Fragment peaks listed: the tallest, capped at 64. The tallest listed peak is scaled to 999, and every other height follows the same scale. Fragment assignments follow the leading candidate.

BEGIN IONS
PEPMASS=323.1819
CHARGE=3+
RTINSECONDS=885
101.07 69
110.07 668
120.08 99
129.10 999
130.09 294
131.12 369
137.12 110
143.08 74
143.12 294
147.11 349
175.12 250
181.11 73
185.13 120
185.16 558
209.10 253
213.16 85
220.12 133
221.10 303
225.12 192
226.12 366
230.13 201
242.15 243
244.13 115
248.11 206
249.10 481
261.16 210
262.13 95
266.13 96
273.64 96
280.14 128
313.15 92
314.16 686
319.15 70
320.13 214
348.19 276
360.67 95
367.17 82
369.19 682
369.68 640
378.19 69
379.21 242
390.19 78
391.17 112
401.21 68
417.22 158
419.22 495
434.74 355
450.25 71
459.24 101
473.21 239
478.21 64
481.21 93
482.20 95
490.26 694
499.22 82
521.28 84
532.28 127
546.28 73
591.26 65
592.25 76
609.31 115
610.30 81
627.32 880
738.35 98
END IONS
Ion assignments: 101.07 = imm. Q, 110.07 = imm. H, 129.10 = y1-H2O, 130.09 = y1-NH3, 143.08 = int. AA, 147.11 = y1, 181.11 = int. HA-CO, 185.16 = a2, 209.10 = int. HA, 213.16 = b2, 242.15 = int. LQ, 244.13 = y2-NH3, 261.16 = y2, 266.13 = int. QH, 280.14 = int. HAA, 314.16 = y6 2+, 348.19 = y3, 367.17 = int. HAAS, 369.19 = y7-H2O 2+, 369.68 = y7-NH3 2+, 378.19 = y7 2+, 379.21 = int. LQH, 401.21 = y4-H2O, 419.22 = y4, 434.74 = y8 2+, 450.25 = int. LQHA, 490.26 = y5, 532.28 = b5-NH3, 609.31 = y6-H2O, 610.30 = y6-NH3, 627.32 = y6, 738.35 = y7-NH3
Suggested sequence: VLQHAASNK [0.99]
Theoretical neutral mass: 966.5247 Da
Precursor mass error: -0.8 ppm
Matched intensity: 66%
Neutral mass: 966.524 Da

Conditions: The origin of the sample is Homo sapiens. Sample conditions: material: prostate tissue, FFPE radical prostatectomy; extract: whole cell protein extract, FASP digest; method: super-SILAC spike-in, SAX fractionation, Q Exactive. The sample was digested using trypsin. Note that fragmentation was by HCD.